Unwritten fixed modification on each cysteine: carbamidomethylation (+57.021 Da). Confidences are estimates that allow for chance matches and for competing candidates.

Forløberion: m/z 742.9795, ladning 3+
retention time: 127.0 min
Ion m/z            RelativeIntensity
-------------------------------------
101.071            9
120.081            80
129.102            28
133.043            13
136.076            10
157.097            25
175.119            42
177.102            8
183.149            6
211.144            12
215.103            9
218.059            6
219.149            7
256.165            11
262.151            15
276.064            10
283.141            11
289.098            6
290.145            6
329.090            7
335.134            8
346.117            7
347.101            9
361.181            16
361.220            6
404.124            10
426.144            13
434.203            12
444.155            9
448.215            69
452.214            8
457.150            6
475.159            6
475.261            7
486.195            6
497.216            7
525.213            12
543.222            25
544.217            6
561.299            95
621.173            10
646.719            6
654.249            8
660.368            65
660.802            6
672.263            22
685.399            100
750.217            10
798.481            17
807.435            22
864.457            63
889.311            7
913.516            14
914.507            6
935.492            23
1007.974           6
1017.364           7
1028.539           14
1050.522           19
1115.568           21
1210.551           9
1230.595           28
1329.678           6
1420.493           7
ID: EGPCVEGCQCDAGFVLSADR - 99%
Theoretical neutral mass: 2225.9140 Da; Explained intensity: 61%; Bonds covered: 15 of 19; From protein: IgGFc-binding protein (FCGBP, Q9Y6R7); Taxon: Homo sapiens
Explained peaks: 101.071 Q immonium, 120.081 F immonium, 133.043 C(cam) immonium, 175.119 y1+, 218.059 internal-GC, 276.064 internal-CD, 289.098 internal-CQ, 290.145 y2+, 329.090 internal-EGC-H2O, 346.117 internal-GCQ, 347.101 internal-EGC, 361.181 y3+, 404.124 internal-QCD, 426.144 b4-H2O+, 444.155 b4+, 448.215 y4+, 475.159 internal-EGCQ, 525.213 b5-H2O+, 543.222 b5+, 561.299 y5+, 654.249 b6-H2O+, 660.368 y6+, 660.802 y12-H2O++, 672.263 b6+, 807.435 y7+, 864.457 y8+, 889.311 b8+, 935.492 y9+, 1050.522 y10+, 1210.551 y11+, 1420.493 b13+

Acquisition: Material from Homo sapiens was analysed. Fragmentation by HCD.